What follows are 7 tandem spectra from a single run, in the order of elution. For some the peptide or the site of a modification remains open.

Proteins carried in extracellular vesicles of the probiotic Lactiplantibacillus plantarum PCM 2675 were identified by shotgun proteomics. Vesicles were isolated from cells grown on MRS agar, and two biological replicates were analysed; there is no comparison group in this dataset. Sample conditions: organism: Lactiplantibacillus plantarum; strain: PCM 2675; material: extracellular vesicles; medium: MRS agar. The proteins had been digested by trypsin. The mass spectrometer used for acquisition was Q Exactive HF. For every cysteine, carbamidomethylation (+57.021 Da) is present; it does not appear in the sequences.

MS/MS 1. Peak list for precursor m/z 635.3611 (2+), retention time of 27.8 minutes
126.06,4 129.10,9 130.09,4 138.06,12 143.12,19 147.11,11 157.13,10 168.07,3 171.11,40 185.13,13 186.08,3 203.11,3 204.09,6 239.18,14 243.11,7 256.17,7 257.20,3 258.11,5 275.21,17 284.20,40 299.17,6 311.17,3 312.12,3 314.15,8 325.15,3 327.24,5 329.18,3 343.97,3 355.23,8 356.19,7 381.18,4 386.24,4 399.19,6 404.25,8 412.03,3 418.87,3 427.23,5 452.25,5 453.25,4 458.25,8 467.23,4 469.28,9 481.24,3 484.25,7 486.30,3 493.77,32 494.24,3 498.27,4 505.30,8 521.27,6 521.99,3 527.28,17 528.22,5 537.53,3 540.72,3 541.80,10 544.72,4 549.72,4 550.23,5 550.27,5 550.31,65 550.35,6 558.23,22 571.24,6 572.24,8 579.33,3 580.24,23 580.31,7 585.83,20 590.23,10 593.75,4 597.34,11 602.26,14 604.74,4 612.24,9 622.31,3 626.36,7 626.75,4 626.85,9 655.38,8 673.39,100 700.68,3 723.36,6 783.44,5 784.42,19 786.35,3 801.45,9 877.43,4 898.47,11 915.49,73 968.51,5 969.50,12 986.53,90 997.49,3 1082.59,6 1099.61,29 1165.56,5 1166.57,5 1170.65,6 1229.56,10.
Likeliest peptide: VAIANQPATEKK
Assignment confidence: 0.99
Alternatives: -
Modifications: none | Elemental formula: C55H96N16O18 | Calculated monoisotopic mass: 1268.7089 Da | Precursor error: -0.9 ppm | Cleavages seen: 10 of 11 | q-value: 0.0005 | Residues whose order the peaks leave open: P7-A8
Peak assignments:
| m/z | ion |
|---|---|
| 129.10 | y1-H2O |
| 130.09 | y1-NH3 |
| 143.12 | a2 |
| 147.11 | y1 |
| 157.13 | int. AI-CO |
| 171.11 | b2 |
| 185.13 | int. AI |
| 243.11 | int. NQ |
| 256.17 | int. AIA |
| 257.20 | y2-H2O |
| 275.21 | y2 |
| 284.20 | b3 |
| 299.17 | int. IAN |
| 314.15 | int. ANQ |
| 327.24 | a4 |
| 355.23 | b4 |
| 386.24 | y3-H2O |
| 399.19 | int. PATE |
| 404.25 | y3 |
| 427.23 | int. IANQ |
| 452.25 | b5-NH3 |
| 458.25 | y8++ |
| 469.28 | b5 |
| 493.77 | y9++ |
| 505.30 | y4 |
| 527.28 | int. PATEK |
| 541.80 | y10-NH3++ |
| 550.31 | y10++ |
| 580.31 | b6-NH3 |
| 585.83 | y11++ |
| 597.34 | b6 |
| 626.36 | precursor-H2O++ |
| 626.85 | precursor-NH3++ |
| 655.38 | y6-H2O |
| 673.39 | y6 |
| 783.44 | y7-H2O |
| 784.42 | y7-NH3 |
| 801.45 | y7 |
| 898.47 | y8-NH3 |
| 915.49 | y8 |
| 968.51 | y9-H2O |
| 969.50 | y9-NH3 |
| 986.53 | y9 |
| 1082.59 | y10-NH3 |
| 1099.61 | y10 |
| 1170.65 | y11 |

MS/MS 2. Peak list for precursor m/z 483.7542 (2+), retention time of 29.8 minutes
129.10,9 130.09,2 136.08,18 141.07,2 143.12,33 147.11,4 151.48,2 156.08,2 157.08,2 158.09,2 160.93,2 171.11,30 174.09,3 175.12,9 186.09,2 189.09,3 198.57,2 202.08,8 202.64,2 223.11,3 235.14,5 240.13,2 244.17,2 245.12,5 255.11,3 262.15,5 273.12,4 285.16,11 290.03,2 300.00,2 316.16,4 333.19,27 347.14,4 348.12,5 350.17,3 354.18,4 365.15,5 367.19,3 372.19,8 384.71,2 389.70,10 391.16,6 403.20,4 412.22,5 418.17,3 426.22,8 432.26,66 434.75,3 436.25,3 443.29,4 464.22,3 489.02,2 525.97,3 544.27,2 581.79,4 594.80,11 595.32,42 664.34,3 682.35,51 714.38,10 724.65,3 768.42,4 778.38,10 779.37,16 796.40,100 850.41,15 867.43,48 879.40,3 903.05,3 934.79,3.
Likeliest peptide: VANSYVASR
Assignment confidence: 0.99
Alternatives: -
Modifications: none | Elemental formula: C41H67N13O14 | Calculated monoisotopic mass: 965.4930 Da | Precursor error: +0.8 ppm | Cleavages seen: 8 of 8 | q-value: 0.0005 | Residues whose order the peaks leave open: none
Peak assignments:
| m/z | ion |
|---|---|
| 136.08 | Imm-Y |
| 143.12 | a2 |
| 158.09 | y1-NH3 |
| 171.11 | b2 |
| 174.09 | int. NS-CO |
| 175.12 | y1 |
| 186.09 | int. AN |
| 202.08 | int. NS |
| 245.12 | y2-NH3 |
| 255.11 | int. ANS-H2O |
| 262.15 | y2 |
| 273.12 | int. ANS |
| 285.16 | b3 |
| 316.16 | y3-NH3 |
| 333.19 | y3 |
| 347.14 | int. NSY-H2O |
| 350.17 | int. SYV |
| 354.18 | b4-H2O |
| 365.15 | int. NSY |
| 372.19 | b4 |
| 389.70 | y7-H2O++ |
| 432.26 | y4 |
| 464.22 | int. NSYV |
| 595.32 | y5 |
| 664.34 | y6-H2O |
| 682.35 | y6 |
| 778.38 | y7-H2O |
| 779.37 | y7-NH3 |
| 796.40 | y7 |
| 850.41 | y8-NH3 |
| 867.43 | y8 |

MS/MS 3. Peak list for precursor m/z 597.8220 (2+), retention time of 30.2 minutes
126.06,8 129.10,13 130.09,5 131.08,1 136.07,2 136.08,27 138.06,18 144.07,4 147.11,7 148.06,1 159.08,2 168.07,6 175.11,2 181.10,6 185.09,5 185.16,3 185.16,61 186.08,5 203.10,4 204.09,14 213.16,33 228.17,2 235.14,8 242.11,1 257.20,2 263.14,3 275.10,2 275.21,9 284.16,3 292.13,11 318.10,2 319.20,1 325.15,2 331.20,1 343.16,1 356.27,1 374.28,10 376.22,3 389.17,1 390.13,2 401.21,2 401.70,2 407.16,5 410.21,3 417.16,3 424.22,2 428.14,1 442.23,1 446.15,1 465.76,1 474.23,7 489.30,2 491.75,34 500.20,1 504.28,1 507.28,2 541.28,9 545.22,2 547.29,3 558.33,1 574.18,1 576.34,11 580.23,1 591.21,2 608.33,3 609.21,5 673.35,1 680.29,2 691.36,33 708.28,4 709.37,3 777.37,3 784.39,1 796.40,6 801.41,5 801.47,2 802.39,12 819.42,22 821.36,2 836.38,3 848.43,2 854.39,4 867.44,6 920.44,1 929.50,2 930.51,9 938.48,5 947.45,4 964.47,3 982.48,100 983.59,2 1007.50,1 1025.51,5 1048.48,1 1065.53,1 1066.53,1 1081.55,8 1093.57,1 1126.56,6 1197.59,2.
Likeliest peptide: LVYQDSDVKK
Assignment confidence: 0.99
Alternatives: -
Modifications: none | Elemental formula: C53H87N13O18 | Calculated monoisotopic mass: 1193.6292 Da | Precursor error: +0.2 ppm | Cleavages seen: 9 of 9 | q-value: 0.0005 | Residues whose order the peaks leave open: none
Peak assignments:
| m/z | ion |
|---|---|
| 129.10 | y1-H2O |
| 130.09 | y1-NH3 |
| 136.08 | Imm-Y |
| 147.11 | y1 |
| 185.16 | a2 |
| 213.16 | b2 |
| 228.17 | int. VK |
| 235.14 | int. VY-CO |
| 257.20 | y2-H2O |
| 263.14 | int. VY |
| 275.21 | y2 |
| 292.13 | int. YQ |
| 318.10 | int. DSD |
| 356.27 | y3-H2O |
| 374.28 | y3 |
| 376.22 | b3 |
| 401.21 | y7-H2O++ |
| 401.70 | y7-NH3++ |
| 407.16 | int. YQD |
| 410.21 | y7++ |
| 417.16 | int. DSDV |
| 446.15 | int. QDSD |
| 489.30 | y4 |
| 491.75 | y8++ |
| 504.28 | b4 |
| 541.28 | y9++ |
| 558.33 | y5-H2O |
| 576.34 | y5 |
| 673.35 | y6-H2O |
| 691.36 | y6 |
| 801.41 | y7-H2O |
| 802.39 | y7-NH3 |
| 819.42 | y7 |
| 821.36 | b7 |
| 920.44 | b8 |
| 964.47 | y8-H2O |
| 982.48 | y8 |
| 1081.55 | y9 |

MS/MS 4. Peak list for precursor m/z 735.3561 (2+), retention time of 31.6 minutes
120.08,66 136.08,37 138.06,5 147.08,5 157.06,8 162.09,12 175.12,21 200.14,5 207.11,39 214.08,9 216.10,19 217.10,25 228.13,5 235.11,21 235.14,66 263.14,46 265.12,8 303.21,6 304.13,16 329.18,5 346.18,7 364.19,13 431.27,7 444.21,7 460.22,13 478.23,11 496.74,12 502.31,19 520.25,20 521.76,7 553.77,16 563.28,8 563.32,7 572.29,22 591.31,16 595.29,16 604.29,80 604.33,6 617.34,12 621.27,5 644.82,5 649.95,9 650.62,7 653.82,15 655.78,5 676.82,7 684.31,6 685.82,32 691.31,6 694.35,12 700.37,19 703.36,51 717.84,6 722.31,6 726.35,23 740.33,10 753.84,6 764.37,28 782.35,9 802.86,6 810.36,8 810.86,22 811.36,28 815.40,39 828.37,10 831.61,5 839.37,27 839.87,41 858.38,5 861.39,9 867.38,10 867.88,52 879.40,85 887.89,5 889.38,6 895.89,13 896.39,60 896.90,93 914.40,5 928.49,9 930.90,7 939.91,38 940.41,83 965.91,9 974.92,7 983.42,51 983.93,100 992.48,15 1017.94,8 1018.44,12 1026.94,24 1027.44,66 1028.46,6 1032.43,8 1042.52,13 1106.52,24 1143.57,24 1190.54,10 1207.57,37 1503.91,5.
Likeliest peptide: VYTNLDM[Oxidation]DAQKR
Assignment confidence: 0.50
Alternatives: VYTNIDM[Oxidation]DAQKR, probability 0.50
Leucine and isoleucine cannot be told apart here.
Peak assignments for the first candidate:
| m/z | ion |
|---|---|
| 136.08 | Imm-Y |
| 175.12 | y1 |
| 235.14 | a2 |
| 263.14 | b2 |
| 303.21 | y2 |
| 329.18 | int. TNL |
| 346.18 | b3-H2O |
| 364.19 | b3 |
| 431.27 | y3 |
| 444.21 | int. TNLD |
| 460.22 | b4-H2O |
| 478.23 | b4 |
| 496.74 | y8++ |
| 502.31 | y4 |
| 521.76 | y9-CH4SO++ |
| 553.77 | y9++ |
| 563.32 | a5 |
| 572.29 | y10-CH4SO++ |
| 591.31 | b5 |
| 595.29 | y10-H2O++ |
| 604.29 | y10++ |
| 617.34 | y5 |
| 653.82 | y11-CH4SO++ |
| 676.82 | y11-H2O++ |
| 685.82 | y11++ |
| 700.37 | y6-CH4SO |
| 703.36 | precursor-CH4SO++ |
| 726.35 | precursor-H2O++ |
| 764.37 | y6 |
| 815.40 | y7-CH4SO |
| 861.39 | y7-H2O |
| 879.40 | y7 |
| 928.49 | y8-CH4SO |
| 992.48 | y8 |
| 1042.52 | y9-CH4SO |
| 1106.52 | y9 |
| 1143.57 | y10-CH4SO |
| 1190.54 | y10-NH3 |
| 1207.57 | y10 |

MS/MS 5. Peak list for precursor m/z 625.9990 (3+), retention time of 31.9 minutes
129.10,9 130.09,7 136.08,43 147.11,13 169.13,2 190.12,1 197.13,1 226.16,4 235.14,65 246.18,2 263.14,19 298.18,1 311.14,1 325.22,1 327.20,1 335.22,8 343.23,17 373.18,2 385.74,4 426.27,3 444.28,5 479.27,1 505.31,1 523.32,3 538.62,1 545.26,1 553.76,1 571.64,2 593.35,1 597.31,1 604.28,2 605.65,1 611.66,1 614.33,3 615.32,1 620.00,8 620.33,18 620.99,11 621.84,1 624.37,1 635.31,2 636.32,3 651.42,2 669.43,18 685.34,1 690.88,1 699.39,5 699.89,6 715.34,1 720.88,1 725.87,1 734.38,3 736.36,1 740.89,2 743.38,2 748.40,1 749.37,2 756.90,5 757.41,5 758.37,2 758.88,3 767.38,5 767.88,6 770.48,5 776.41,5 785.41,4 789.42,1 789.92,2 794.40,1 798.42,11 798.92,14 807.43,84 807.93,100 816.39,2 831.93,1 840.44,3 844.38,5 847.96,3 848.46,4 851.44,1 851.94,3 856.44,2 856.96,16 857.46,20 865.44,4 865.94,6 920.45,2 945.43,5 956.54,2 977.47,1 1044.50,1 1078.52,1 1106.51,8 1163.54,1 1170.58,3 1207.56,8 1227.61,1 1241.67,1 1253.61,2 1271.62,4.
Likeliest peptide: YVTDRPSTGETPKTPVK
Assignment confidence: 0.99
Alternatives: -
Modifications: none | Elemental formula: C82H134N22O28 | Calculated monoisotopic mass: 1874.9738 Da | Precursor error: +0.7 ppm | Cleavages seen: 13 of 16 | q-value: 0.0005 | Residues whose order the peaks leave open: P6-T8, P12-K13
Peak assignments:
| m/z | ion |
|---|---|
| 129.10 | y1-H2O |
| 130.09 | y1-NH3 |
| 136.08 | Imm-Y |
| 147.11 | y1 |
| 169.13 | int. PV-CO |
| 197.13 | int. PV |
| 226.16 | int. PK |
| 235.14 | a2 |
| 246.18 | y2 |
| 263.14 | b2 |
| 298.18 | int. TPV |
| 325.22 | y3-H2O |
| 327.20 | int. TPK |
| 335.22 | y6++ |
| 343.23 | y3 |
| 373.18 | int. TDR |
| 385.74 | y7++ |
| 426.27 | y4-H2O |
| 444.28 | y4 |
| 523.32 | int. PKTPV |
| 538.62 | y15+++ |
| 553.76 | b10++ |
| 571.64 | y16+++ |
| 604.28 | b11++ |
| 620.00 | precursor-H2O+++ |
| 620.33 | precursor-NH3+++ |
| 635.31 | b5 |
| 651.42 | y6-H2O |
| 669.43 | y6 |
| 690.88 | y13-NH3++ |
| 699.39 | y13++ |
| 699.89 | y13++ iso1 |
| 715.34 | b6-NH3 |
| 748.40 | y14-NH3++ |
| 756.90 | y14++ |
| 757.41 | y14++ iso1 |
| 758.37 | b14-H2O++ |
| 758.88 | b14-H2O++ iso1 |
| 767.38 | b14++ |
| 767.88 | b14++ iso1 |
| 770.48 | y7 |
| 798.42 | y15-H2O++ |
| 798.92 | y15-H2O++ iso1 |
| 807.43 | y15++ |
| 807.93 | y15++ iso1 |
| 847.96 | y16-H2O++ |
| 848.46 | y16-H2O++ iso1 |
| 856.44 | b16-H2O++ |
| 856.96 | y16++ |
| 857.46 | y16++ iso1 |
| 865.44 | b16++ |
| 865.94 | b16++ iso1 |
| 920.45 | b8 |
| 956.54 | y9 |
| 977.47 | b9 |
| 1078.52 | a10 |
| 1106.51 | b10 |
| 1207.56 | b11 |
| 1241.67 | y12 |

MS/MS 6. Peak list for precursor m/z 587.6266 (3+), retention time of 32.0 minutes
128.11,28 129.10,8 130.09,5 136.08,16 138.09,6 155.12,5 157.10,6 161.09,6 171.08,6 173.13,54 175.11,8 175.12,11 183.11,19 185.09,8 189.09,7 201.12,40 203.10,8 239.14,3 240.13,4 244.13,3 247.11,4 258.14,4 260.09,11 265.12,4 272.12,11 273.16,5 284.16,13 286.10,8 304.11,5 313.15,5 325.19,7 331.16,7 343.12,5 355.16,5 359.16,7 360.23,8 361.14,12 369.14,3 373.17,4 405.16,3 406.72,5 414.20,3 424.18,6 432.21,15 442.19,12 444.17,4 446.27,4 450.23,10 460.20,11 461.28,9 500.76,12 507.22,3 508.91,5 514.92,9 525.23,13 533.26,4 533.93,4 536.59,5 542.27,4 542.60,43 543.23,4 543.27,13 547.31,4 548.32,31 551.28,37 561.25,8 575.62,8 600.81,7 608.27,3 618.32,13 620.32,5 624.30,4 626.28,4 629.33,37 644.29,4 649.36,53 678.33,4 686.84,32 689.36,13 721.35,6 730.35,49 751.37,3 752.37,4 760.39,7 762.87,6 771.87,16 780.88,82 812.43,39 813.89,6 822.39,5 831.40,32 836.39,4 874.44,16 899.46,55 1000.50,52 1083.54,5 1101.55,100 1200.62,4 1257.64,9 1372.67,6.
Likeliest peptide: VTTSDGVTTSYTSTGKR
Assignment confidence: 0.99
Alternatives: -
Modifications: none | Elemental formula: C72H121N21O30 | Calculated monoisotopic mass: 1759.8588 Da | Precursor error: -0.5 ppm | Cleavages seen: 15 of 16 | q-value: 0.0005 | Residues whose order the peaks leave open: G15-K16
Peak assignments:
| m/z | ion |
|---|---|
| 129.10 | int. GV-CO |
| 136.08 | Imm-Y |
| 157.10 | int. GV |
| 161.09 | int. TS-CO |
| 171.08 | int. TS-H2O |
| 173.13 | a2 |
| 175.11 | int. TT-CO |
| 175.12 | y1 |
| 183.11 | b2-H2O |
| 185.09 | int. TT-H2O |
| 189.09 | int. TS |
| 201.12 | b2 |
| 203.10 | int. TT |
| 240.13 | int. GVT-H2O |
| 247.11 | int. YT-H2O |
| 258.14 | int. GVT |
| 260.09 | int. SDG |
| 265.12 | int. YT |
| 272.12 | int. DGV |
| 284.16 | b3-H2O |
| 286.10 | int. TSD-H2O |
| 304.11 | int. TSD |
| 325.19 | y6++ |
| 359.16 | int. SDGV |
| 360.23 | y3 |
| 361.14 | int. TSDG |
| 373.17 | int. DGVT |
| 405.16 | int. TTSD |
| 406.72 | y7++ |
| 450.23 | y8++ |
| 461.28 | y4 |
| 500.76 | y9++ |
| 542.27 | y10-H2O++ |
| 548.32 | y5 |
| 551.28 | y10++ |
| 561.25 | b6 |
| 600.81 | y11++ |
| 620.32 | y12-H2O++ |
| 629.33 | y12++ |
| 649.36 | y6 |
| 686.84 | y13++ |
| 721.35 | y14-H2O++ |
| 730.35 | y14++ |
| 771.87 | y15-H2O++ |
| 780.88 | y15++ |
| 812.43 | y7 |
| 822.39 | y16-H2O++ |
| 831.40 | y16++ |
| 899.46 | y8 |
| 1000.50 | y9 |
| 1083.54 | y10-H2O |
| 1101.55 | y10 |
| 1200.62 | y11 |
| 1257.64 | y12 |
| 1372.67 | y13 |

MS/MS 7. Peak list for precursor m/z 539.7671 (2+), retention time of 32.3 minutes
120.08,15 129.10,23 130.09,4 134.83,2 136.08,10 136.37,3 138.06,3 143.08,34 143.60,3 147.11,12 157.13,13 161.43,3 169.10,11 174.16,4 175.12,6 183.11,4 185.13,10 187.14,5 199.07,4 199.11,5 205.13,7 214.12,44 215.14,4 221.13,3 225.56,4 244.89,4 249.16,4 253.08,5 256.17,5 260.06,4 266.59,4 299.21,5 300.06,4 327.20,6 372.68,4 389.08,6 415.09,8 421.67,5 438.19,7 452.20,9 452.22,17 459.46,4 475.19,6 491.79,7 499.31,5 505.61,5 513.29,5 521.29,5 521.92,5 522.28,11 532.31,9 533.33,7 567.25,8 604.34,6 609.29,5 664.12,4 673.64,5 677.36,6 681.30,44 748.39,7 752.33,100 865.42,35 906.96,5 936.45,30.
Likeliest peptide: AAALANDNYR
Assignment confidence: 0.99
Alternatives: -
Modifications: none | Elemental formula: C45H71N15O16 | Calculated monoisotopic mass: 1077.5203 Da | Precursor error: -0.6 ppm | Cleavages seen: 7 of 9 | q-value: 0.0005 | Residues whose order the peaks leave open: N8-Y9
Peak assignments:
| m/z | ion |
|---|---|
| 136.08 | Imm-Y |
| 143.08 | b2 |
| 157.13 | int. AL-CO |
| 175.12 | y1 |
| 185.13 | int. AL |
| 214.12 | b3 |
| 256.17 | int. AAL |
| 299.21 | a4 |
| 327.20 | b4 |
| 452.22 | y3 |
| 567.25 | y4 |
| 681.30 | y5 |
| 752.33 | y6 |
| 865.42 | y7 |
| 936.45 | y8 |